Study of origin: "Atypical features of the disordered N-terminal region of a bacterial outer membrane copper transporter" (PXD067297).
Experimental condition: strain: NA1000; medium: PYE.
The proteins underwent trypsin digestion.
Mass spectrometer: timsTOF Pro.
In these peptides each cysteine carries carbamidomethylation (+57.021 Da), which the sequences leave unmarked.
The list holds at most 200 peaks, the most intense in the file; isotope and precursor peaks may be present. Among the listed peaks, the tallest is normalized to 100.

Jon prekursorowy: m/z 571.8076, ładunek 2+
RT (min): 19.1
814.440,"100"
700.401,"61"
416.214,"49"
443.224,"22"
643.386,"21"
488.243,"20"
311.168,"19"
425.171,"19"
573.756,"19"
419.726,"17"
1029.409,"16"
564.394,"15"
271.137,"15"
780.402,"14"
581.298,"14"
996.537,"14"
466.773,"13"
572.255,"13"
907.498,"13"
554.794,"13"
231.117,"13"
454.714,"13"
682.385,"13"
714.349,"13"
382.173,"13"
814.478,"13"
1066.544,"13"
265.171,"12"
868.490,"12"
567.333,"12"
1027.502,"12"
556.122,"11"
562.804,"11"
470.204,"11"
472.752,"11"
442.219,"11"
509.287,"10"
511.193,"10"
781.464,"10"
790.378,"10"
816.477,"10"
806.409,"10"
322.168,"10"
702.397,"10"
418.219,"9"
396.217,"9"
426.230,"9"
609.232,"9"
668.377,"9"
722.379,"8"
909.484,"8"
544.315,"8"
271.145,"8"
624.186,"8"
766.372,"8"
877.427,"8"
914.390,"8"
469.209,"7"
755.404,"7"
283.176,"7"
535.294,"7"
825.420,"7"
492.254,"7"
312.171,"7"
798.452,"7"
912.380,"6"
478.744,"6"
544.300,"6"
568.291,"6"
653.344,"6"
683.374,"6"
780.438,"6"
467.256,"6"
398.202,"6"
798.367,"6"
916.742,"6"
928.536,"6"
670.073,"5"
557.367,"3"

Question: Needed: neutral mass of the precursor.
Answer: The calculation (m/z − 1.00728) × 2 returns 1141.601 Da.

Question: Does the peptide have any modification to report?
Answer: The answer is no.

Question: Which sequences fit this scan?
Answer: GASINGVKPTAQ
Probability correct: 99%

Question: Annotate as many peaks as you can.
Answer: 311.168 (b4-H2O) | 312.171 (b4-H2O isotope) | 398.202 (y4-H2O) | 416.214 (y4) | 443.224 (b5) | 544.315 (y5) | 562.804 (precursor-H2O 2+) | 581.298 (b7-H2O) | 643.386 (y6) | 682.385 (y7-H2O) | 683.374 (y7-NH3) | 700.401 (y7) | 814.440 (y8) | 907.498 (b10-H2O) | 996.537 (b11)

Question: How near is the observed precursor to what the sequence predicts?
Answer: Calculated m/z 571.8118 implies an error of -7.4 ppm.

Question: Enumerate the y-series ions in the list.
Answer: y4, y5, y6, y7 and y8.